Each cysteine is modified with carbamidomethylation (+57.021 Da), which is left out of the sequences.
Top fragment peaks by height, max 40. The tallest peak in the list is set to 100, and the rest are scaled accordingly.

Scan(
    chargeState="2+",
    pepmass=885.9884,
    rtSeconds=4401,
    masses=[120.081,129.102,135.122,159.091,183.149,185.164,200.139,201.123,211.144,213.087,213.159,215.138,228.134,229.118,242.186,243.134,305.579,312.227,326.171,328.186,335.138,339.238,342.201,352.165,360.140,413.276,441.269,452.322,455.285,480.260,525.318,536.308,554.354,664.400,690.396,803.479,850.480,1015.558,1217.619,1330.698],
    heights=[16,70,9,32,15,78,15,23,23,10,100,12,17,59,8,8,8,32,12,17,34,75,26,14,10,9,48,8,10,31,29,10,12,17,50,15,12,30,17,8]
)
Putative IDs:
#1 LVVEISDPDLPLKWF - near certain, 99%
Mods: none | Organism: Mus musculus | Precursor neutral mass: 1769.962 Da | Peptide ends: one end was not made by the enzyme | Stretches of unproven order: L1-V2, S6-D7, P8-D9, P11-L12, W14-F15
Peak annotations: imm(F) 120.08 | imm(W) 159.09 | int. LP-CO 183.15 | a2 185.16 | int. IS 201.12 | int. LP 211.14 | int. DP 213.09 | b2 213.16 | int. EI-CO 215.14 | int. VE 229.12 | int. LK 242.19 | int. EI 243.13 | b3 312.23 | int. PDL 326.17 | int. VVE 328.19 | int. PLK 339.24 | int. VEI 342.20 | y2 352.17 | a4 413.28 | b4 441.27 | int. LPLK 452.32 | y3 480.26 | int. PLKW 525.32 | int. PDLPL 536.31 | b5 554.35 | int. PDLPLK 664.40 | y5 690.40 | y6 803.48 | y8 1015.56 | y10 1217.62 | y11 1330.70

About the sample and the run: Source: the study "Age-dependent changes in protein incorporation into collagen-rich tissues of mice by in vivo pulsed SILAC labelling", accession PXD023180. Organism: Mus musculus. The digesting enzyme was trypsin. Fragmented by HCD.